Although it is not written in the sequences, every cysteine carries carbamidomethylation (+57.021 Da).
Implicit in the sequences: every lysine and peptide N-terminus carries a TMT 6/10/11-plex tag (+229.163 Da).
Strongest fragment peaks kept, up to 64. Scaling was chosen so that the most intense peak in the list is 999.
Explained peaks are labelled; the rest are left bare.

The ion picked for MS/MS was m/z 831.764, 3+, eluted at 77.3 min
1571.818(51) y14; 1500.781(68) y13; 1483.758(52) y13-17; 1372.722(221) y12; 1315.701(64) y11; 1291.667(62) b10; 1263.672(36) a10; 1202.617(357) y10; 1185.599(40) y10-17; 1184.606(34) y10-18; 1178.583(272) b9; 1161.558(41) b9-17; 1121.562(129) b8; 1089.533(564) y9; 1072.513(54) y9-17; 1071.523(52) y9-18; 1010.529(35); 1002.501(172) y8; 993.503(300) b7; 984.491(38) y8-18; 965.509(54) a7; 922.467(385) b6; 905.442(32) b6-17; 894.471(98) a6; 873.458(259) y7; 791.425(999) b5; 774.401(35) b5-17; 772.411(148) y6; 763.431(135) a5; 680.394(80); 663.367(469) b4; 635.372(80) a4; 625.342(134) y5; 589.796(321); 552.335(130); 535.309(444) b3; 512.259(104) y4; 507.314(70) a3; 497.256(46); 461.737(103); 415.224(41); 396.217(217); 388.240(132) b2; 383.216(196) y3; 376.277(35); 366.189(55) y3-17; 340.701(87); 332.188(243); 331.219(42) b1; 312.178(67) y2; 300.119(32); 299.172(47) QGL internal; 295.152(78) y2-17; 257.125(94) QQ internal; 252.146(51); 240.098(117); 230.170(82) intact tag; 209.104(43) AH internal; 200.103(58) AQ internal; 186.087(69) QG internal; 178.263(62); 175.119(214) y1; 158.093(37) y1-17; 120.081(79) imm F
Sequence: TGFQQMAQGLLSETFLEAHR - 99%
Modified residues: only the fixed ones; Explained intensity: 82%; Bond coverage: 19 of 19; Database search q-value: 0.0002; Source protein: DNA replication licensing factor MCM7 (Mcm7, A0A8C2MVH8); Taxon: Cricetulus griseus; Precursor neutral mass: 2492.270 Da; Order not shown by the fragments: none

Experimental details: The sample analysed here came from Cricetulus griseus. Conditions of this sample: tmt channels: CHO-K1-IgG cells, CHL-YN-IgG cells, lung tissue (triplicates); fraction: 12. The digest was prepared with trypsin. Instrument and fragmentation method: Orbitrap Fusion Lumos, HCD.